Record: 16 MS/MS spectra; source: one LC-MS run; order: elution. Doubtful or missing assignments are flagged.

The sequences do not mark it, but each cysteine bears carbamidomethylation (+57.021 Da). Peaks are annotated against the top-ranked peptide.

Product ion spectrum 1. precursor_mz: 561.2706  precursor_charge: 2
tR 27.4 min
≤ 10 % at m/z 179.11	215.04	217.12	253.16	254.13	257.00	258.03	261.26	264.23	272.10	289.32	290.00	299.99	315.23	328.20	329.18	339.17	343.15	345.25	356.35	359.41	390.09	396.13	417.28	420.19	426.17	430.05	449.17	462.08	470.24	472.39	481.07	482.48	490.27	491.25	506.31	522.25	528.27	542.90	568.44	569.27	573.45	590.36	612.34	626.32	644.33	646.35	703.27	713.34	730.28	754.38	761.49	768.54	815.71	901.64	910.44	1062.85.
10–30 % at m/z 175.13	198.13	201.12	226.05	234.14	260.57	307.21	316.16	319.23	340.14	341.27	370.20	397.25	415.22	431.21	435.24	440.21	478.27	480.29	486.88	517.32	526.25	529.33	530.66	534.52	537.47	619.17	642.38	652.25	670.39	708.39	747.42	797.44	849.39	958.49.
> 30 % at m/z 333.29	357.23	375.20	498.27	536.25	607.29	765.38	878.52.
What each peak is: y5 at 607.29, y7 at 765.38, b5-NH3 at 498.27, y4 at 536.25, y8 at 878.52, b3 at 357.23, b2-H2O at 226.05, y6 at 708.39, b4-NH3 at 397.25, y7-H2O at 747.42, y2 at 307.21, b3-NH3 at 340.14, b8-H2O at 797.44, b7-NH3 at 670.39, b9-NH3 at 958.49, y3 at 435.24, y3-H2O at 417.28, b3-H2O at 339.17, y5-NH3 at 590.36, b6-NH3 at 569.27, a3 at 329.18
Best hit: QDLGTATQCK
Confidence: confident
Also possible: none
Precursor mass error: +7.5 ppm
Source protein: Nucleolar protein family a member-like protein (CGC20_20610, A0A3S7X8I5)

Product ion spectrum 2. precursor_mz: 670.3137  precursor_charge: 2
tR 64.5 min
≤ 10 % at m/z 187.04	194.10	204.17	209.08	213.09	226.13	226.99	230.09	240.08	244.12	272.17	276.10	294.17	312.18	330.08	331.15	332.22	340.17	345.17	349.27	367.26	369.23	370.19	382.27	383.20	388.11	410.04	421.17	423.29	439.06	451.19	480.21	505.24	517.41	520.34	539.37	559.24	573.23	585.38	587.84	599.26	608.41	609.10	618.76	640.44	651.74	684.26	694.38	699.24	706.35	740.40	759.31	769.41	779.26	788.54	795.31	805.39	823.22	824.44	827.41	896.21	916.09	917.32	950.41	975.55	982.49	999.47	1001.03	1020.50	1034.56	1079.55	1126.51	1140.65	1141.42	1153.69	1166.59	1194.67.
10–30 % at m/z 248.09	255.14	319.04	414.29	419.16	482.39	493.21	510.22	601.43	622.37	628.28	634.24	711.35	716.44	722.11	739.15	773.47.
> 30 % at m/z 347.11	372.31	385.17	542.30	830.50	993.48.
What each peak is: y9 at 993.48, y3 at 372.31, b2 at 347.11, y8 at 830.50, y7 at 773.47, a2 at 319.04, b3 at 510.22, y5 at 601.43, a6 at 711.35, y4-H2O or a3 at 482.39, b6 at 739.15, a4 at 539.37, y9-H2O at 975.55, y10 at 1153.69, b8-H2O at 950.41
Best hit: WCYGTATQPQK
Confidence: confident
Also possible: none
Precursor mass error: +7.6 ppm
Source protein: Mitochondrial pyruvate carrier (LDBPK_010350, A0A451EJ90)

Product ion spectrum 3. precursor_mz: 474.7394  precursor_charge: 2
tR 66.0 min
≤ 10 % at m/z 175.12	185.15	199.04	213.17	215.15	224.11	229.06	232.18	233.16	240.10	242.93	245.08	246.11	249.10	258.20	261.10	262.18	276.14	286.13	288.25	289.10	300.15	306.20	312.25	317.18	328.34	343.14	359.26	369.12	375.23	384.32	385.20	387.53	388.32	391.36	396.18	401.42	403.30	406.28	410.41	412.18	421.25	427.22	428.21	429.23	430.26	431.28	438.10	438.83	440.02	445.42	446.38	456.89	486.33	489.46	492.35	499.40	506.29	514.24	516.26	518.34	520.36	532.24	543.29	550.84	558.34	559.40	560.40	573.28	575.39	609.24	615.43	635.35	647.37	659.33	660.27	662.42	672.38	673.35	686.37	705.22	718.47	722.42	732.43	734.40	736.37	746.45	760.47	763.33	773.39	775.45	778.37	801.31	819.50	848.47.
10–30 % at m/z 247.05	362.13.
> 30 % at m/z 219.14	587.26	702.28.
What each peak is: y6 at 702.28, a2 at 219.14, y5 at 587.26, b2 at 247.05, b3 at 362.13, b6 at 673.35, y2 at 276.14, y2-H2O at 258.20, y7 at 801.31
Best hit: FVDPVDEK
Confidence: confident
Also possible: none
Precursor mass error: +4.5 ppm

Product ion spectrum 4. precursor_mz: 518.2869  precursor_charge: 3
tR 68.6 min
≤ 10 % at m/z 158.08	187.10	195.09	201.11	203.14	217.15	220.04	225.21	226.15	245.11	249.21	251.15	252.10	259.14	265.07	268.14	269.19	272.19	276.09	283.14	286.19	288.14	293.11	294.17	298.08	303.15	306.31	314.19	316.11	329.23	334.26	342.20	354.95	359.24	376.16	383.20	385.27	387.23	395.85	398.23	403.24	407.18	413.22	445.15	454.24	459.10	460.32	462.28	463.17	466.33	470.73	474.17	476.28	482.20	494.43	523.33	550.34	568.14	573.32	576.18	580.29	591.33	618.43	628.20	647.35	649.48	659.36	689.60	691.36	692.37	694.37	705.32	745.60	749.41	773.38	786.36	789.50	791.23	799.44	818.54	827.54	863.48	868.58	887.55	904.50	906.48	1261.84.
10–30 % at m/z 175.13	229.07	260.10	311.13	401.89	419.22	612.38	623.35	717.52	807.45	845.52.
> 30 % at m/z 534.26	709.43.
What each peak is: b4 at 534.26, y6 at 709.43, b3 at 419.22, y1 at 175.13, y5 at 612.38, b12+++ or y12-H2O+++ at 460.32, b5 at 591.33, y2 at 303.15, y1-NH3 at 158.08, y3-NH3 at 385.27
Best hit: RFDDGPRPPLVQR
Confidence: confident
Also possible: none
Precursor mass error: +7.6 ppm
Source protein: RNA recognition motif family protein (CGC20_15575, A0A3Q8IF50)

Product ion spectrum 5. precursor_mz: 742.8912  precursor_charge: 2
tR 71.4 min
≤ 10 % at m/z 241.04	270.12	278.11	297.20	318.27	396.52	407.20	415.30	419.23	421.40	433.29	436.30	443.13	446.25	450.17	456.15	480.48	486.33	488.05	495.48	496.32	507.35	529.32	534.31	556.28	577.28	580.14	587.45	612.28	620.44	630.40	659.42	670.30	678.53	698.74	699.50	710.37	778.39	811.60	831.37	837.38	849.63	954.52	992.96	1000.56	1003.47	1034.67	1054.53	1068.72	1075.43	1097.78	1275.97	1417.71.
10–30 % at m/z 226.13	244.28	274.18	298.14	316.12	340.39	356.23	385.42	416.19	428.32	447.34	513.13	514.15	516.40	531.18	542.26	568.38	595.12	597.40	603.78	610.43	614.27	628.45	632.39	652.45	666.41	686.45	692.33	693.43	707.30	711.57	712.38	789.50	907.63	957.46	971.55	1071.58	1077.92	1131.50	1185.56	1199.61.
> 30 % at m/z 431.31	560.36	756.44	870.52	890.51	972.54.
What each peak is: y6 at 756.44, y7 at 870.52, y4 at 560.36, y3 at 431.31, b7-NH3 at 712.38, y10 at 1185.56, y12++ at 693.43, b6-H2O at 597.40, b9-H2O at 907.63, y8 at 971.55, a5 or y8++ at 486.33, b4 at 415.30, b5-H2O at 496.32, y5 at 659.42, y8-NH3 at 954.52, a6 at 587.45, b10 at 1054.53
Best hit: VVTDVTNPVEQQR
Confidence: confident
Also possible: none
Precursor mass error: +3.2 ppm

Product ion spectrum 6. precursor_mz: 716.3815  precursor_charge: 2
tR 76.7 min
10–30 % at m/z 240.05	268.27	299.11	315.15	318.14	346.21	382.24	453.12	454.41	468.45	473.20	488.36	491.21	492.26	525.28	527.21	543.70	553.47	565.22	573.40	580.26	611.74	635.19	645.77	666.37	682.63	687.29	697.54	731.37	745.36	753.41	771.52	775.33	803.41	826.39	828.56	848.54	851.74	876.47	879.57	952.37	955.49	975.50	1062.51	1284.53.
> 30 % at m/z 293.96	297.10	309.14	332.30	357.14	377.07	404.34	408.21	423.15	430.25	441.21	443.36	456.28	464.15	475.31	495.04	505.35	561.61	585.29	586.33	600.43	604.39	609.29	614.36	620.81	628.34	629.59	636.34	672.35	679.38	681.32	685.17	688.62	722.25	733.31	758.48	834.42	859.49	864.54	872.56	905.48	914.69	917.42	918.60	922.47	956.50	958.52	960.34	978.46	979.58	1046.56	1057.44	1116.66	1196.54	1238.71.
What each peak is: y9 at 859.49, b5-H2O at 456.28, y8 at 758.48, y10 at 958.52, y6 at 586.33, y9++ at 430.25, y12 at 1116.66, b9-H2O at 828.56, b6 at 573.40, y14 at 1284.53, b8 at 745.36, y7 at 687.29
Best hit: FPAGTVTATPAEAAK
Confidence: fairly confident
Also possible: none
Precursor mass error: +5.5 ppm

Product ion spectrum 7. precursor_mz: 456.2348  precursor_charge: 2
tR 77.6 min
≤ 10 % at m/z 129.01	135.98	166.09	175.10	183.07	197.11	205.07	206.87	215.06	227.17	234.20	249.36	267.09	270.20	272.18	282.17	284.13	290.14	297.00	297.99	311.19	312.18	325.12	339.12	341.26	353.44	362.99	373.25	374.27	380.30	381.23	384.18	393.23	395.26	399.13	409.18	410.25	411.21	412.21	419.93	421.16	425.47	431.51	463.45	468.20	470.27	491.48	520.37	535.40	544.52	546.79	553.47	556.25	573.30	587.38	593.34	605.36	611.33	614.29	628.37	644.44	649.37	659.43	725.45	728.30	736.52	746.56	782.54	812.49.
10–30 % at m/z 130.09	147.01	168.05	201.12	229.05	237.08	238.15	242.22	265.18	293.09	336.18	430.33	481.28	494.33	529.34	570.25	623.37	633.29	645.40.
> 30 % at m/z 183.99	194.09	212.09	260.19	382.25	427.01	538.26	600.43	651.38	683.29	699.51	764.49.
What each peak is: y5 at 683.29, b5 at 600.43, b2 at 229.05, a2 at 201.12, y4 at 570.25, y2 at 312.18, y1 at 175.10
Best hit: EVIEEHR
Confidence: tentative
Also possible: none

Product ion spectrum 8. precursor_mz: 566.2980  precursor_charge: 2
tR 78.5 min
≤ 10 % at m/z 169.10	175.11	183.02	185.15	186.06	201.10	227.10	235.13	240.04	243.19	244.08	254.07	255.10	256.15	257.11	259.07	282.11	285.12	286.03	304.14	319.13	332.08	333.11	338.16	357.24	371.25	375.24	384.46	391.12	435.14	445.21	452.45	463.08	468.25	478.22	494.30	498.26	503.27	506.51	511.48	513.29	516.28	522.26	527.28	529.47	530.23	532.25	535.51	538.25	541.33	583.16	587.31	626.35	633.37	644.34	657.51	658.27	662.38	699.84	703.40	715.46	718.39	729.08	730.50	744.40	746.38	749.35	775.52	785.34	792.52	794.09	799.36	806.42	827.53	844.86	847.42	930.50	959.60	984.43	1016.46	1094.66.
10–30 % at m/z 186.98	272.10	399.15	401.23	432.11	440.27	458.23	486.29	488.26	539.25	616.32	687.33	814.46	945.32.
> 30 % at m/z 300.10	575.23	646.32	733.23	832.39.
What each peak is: y8 at 832.39, b2 at 300.10, y7 at 733.23, y5 at 575.23, y6 at 646.32, b3 at 399.15, b5-H2O at 539.25, y4 at 488.26, a2 at 272.10, a6 at 616.32, y3 at 401.23, b4 at 486.29, a4 at 458.23, y8-H2O at 814.46, b6-H2O at 626.35, b4-H2O at 468.25, b2-H2O at 282.11, y1 at 175.11, y2 at 304.14, a3 at 371.25, b6 at 644.34, a7 at 703.40
Best hit: LWVSASSPER
Confidence: confident
Also possible: none
Precursor mass error: +8.3 ppm

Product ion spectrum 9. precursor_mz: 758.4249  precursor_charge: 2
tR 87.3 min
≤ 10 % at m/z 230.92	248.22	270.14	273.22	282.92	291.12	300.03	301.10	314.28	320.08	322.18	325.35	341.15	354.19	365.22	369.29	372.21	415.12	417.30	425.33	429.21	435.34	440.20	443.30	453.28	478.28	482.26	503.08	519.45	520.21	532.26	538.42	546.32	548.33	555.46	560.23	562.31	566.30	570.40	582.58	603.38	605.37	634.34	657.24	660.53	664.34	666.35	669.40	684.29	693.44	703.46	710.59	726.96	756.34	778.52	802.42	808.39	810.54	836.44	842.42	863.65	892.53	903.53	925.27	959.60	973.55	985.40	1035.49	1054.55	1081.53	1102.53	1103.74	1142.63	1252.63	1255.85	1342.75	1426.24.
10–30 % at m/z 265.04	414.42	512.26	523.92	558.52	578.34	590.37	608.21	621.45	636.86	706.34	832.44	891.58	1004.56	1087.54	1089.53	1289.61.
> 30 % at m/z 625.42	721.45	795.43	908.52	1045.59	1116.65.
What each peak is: y7 at 795.43, y8 at 908.52, y10 at 1116.65, y9 at 1045.59, b8 at 721.45, y5 at 625.42, b10 at 891.58, y4 at 512.26, b7-H2O at 590.37, b11 at 1004.56, y12++ at 636.86, b4 at 301.10, a5 at 372.21, b8-H2O at 703.46, b9 at 778.52, b6-H2O at 453.28, a8 at 693.44, a4 at 273.22, a6 at 443.30, b10 isotope at 892.53
Best hit: SGVGVAHLGILHAER
Confidence: confident
Also possible: none
Precursor mass error: +2.3 ppm

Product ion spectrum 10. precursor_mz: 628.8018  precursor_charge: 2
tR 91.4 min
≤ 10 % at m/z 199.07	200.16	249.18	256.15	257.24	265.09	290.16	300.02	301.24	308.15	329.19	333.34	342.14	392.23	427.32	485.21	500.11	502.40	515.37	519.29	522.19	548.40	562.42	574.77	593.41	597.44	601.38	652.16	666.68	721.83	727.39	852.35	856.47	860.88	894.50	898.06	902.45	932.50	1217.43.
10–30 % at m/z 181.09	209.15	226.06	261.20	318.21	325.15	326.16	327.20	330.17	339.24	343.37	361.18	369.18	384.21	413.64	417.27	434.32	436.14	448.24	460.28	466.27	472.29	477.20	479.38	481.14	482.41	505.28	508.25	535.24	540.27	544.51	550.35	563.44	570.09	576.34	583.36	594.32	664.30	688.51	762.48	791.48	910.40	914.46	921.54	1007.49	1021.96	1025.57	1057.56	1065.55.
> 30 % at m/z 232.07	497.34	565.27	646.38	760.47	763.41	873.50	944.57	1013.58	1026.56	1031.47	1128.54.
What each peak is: y10 at 1128.54, y2 at 232.07, y7 at 763.41, y6 at 664.30, b9-H2O at 1007.49, b5-NH3 at 576.34, y4 at 448.24, y5 at 535.24, y8 or b8 at 910.40, a4 at 466.27, y9 at 1057.56, b7-H2O at 791.48, b4-NH3 at 477.20, b3-NH3 or y3-NH3 at 330.17, b9 at 1025.57, b3-H2O or y3-H2O at 329.19, b5 at 593.41, b2 at 200.16
Best hit: QAFFVESTDGR
Confidence: confident
Also possible: none
Precursor mass error: +4.6 ppm

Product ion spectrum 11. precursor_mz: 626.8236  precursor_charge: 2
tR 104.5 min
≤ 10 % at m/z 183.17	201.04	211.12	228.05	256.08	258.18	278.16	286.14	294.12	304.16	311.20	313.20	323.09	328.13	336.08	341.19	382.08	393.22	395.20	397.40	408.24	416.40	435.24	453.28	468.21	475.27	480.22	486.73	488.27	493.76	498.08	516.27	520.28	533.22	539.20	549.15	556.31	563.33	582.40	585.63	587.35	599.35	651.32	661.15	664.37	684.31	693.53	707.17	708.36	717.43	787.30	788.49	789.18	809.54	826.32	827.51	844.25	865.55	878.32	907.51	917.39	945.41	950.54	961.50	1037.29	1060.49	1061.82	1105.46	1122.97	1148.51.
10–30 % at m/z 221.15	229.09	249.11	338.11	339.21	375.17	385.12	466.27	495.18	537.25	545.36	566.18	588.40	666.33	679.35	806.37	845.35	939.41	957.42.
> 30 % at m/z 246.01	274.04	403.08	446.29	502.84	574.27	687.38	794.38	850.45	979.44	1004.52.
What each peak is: y8 at 979.44, y6 at 687.38, b3 at 403.08, y7 at 850.45, y5 at 574.27, a2 at 246.01, b2 at 274.04, y4 at 446.29, b4 at 566.18, b5 at 679.35, b3-H2O at 385.12, y3 or a3 at 375.17, y8-H2O at 961.50, b7 at 878.32, a5 at 651.32, b9-H2O at 1060.49, y5-H2O at 556.31
Best hit: CLEYLQATVR
Confidence: confident
Also possible: none
Precursor mass error: +3.6 ppm
Source protein: Aspartate--ammonia ligase (CGC20_4930, A0A504XWI4)

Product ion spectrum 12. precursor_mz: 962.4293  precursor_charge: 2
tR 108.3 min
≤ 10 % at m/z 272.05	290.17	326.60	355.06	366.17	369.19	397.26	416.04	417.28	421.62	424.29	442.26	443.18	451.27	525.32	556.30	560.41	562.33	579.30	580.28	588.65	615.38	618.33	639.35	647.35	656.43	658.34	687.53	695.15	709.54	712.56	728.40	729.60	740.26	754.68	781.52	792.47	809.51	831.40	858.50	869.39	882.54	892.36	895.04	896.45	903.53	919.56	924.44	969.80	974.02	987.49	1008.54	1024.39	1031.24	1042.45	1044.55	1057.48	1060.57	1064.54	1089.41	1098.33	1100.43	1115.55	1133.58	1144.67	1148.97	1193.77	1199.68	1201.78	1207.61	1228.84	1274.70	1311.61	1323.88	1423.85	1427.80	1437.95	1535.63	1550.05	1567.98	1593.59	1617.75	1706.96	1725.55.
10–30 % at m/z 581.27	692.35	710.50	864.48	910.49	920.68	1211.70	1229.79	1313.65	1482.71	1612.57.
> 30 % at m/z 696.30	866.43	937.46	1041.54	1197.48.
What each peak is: y7 at 866.43, y10 at 1197.48, y5 at 696.30, y8 at 937.46, b10-NH3 at 1041.54, y4 at 581.27, y13 at 1482.71, b12-NH3 at 1211.70, b7-NH3 at 710.50, y6 at 809.51, b4 at 442.26, y11 at 1311.61, b11 at 1115.55, b15-NH3 at 1617.75, b9 at 987.49, b4-H2O at 424.29, b7-H2O at 709.54, b10-NH3 isotope at 1042.45, y9 at 1100.43, y11++ at 656.43, y2 at 290.17
Best hit: AQIEGNNPYAGIDCMDR
Confidence: confident
Also possible: none
Precursor mass error: +9.8 ppm
Source protein: T-complex protein 1 subunit epsilon (CGC20_33865, A0A3S7X5D6)

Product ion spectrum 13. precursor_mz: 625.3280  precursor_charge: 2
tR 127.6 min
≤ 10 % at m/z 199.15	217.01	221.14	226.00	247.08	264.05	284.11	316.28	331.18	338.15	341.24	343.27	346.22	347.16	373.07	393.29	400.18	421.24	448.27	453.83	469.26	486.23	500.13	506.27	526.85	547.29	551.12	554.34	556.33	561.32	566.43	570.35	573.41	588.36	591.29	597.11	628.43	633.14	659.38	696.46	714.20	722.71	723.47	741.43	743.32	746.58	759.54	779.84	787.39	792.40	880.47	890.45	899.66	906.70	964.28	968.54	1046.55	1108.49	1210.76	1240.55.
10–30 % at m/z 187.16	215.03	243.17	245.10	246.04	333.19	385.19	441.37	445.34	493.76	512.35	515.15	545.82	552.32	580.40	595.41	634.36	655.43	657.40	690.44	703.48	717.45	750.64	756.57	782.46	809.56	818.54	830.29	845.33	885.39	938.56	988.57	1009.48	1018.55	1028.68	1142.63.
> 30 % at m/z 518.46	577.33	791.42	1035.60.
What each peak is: y9++ at 518.46, y9 at 1035.60, y5 at 577.33, y7 at 791.42, y6 at 690.44, b9 at 988.57, y8 at 938.56, y9-NH3 at 1018.55, b6-H2O at 655.43, a2 at 187.16, b4-H2O at 441.37, y3 at 333.19, y3-NH3 at 316.28, y7 isotope at 792.40, y4 at 448.27, b8-H2O at 899.66
Best hit: TLPFTLEDASR
Confidence: confident
Also possible: none
Precursor mass error: +5.1 ppm

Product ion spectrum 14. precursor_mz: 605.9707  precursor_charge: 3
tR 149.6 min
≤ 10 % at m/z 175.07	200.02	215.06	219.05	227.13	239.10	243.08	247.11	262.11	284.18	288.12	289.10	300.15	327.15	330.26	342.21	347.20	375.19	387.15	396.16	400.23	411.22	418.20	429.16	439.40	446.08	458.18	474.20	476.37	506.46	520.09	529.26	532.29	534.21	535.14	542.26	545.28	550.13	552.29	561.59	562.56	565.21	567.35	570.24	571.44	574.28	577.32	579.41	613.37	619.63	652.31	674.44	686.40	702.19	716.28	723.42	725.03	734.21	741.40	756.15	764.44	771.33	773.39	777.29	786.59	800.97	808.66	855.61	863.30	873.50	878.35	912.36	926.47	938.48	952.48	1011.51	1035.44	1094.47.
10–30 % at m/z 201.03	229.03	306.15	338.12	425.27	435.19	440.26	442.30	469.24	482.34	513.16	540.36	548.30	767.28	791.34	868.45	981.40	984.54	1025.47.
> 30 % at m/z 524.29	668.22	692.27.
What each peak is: y6 at 692.27, y2 at 306.15, b9 at 1025.47, y4 at 548.30, y3 at 435.19, y7 at 791.34, b9++ at 513.16, b8 at 878.35, b14++ at 756.15, y2-NH3 at 289.10, y1 at 175.07, y8 at 938.48, y3-NH3 at 418.20, y7-H2O at 773.39, b5 at 532.29, y2-H2O at 288.12
Best hit: LPHLADCAFVSGIEMR
Confidence: confident
Also possible: none
Precursor mass error: +5.2 ppm
Source protein: Uncharacterized protein (CGC20_35470, A0A3Q8IHB3)

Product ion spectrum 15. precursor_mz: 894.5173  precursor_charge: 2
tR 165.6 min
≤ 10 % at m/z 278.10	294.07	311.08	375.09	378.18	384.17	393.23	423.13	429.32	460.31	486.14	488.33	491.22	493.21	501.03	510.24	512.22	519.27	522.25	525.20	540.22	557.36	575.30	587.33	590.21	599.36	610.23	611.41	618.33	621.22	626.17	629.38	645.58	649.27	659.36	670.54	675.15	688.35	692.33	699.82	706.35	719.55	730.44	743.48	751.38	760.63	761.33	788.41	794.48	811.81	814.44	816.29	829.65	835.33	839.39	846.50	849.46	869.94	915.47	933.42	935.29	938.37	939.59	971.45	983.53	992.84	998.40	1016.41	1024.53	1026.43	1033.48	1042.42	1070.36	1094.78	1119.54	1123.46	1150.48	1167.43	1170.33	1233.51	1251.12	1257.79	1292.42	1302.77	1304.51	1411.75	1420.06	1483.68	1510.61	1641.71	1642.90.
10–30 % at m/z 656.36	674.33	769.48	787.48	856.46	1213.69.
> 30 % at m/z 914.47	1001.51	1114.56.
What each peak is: y9 at 1001.51, y10 at 1114.56, y8 at 914.47, b6-H2O at 656.36, b7-H2O at 769.48, y11 at 1213.69, b7 at 787.48, b8-H2O at 856.46, b6 at 674.33, b13 at 1411.75, y8 isotope at 915.47, y5 at 618.33, b5 at 575.30, y9-H2O at 983.53, b6 isotope at 675.15, b5-H2O at 557.36, y2 at 278.10, a8 at 846.50, b10-H2O at 1024.53, b7 isotope at 788.41, b9 at 971.45
Best hit: SLVFQVISPAQQLVMK
Confidence: confident
Also possible: none
Precursor mass error: +10.4 ppm
Source protein: Hypothetical_protein_conserved (CGC20_14150, A0A3S7XA59)

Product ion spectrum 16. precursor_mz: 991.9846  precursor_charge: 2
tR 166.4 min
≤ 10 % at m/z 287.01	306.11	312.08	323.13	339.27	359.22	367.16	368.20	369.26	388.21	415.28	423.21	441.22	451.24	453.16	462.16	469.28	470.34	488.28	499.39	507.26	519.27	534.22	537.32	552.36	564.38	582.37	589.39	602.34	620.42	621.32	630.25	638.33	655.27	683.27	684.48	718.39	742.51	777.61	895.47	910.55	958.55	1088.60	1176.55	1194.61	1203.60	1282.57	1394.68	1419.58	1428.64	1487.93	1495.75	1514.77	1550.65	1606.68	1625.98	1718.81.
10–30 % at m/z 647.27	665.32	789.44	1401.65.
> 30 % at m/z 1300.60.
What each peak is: y11 at 1300.60, y12 at 1401.65, y7 at 789.44, b6-H2O at 665.32, y13 at 1514.77, y6 at 718.39, b5-H2O at 564.38, y3 at 359.22, b6 at 683.27, y11-H2O at 1282.57, y5 at 589.39, b13 at 1495.75, y9 at 1088.60, b10-H2O at 1176.55, b10 at 1194.61, b4-H2O at 451.24, y15 at 1718.81, a6 at 655.27, y10 at 1203.60, y4 at 488.28, b8 at 895.47, b12 at 1394.68
Best hit: TYGFLTPDLWAETEPSR
Confidence: confident
Also possible: none
Precursor mass error: +6.3 ppm

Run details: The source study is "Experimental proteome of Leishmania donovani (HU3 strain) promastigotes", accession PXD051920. Material from Leishmania donovani was analysed. Mid-log promastigotes lysed in SDS/urea buffer; S-Trap trypsin digestion or short-run SDS-PAGE in-gel digestion with trypsin or chymotrypsin; C18 desalting; nanoLC (180 min gradient, C18) on LTQ-Orbitrap Velos Pro, top-20 DDA with dynamic exclusion. Cleaved with trypsin. Source instrument: LTQ Orbitrap Velos. Expect fragment mass errors of up to 0.5 m/z.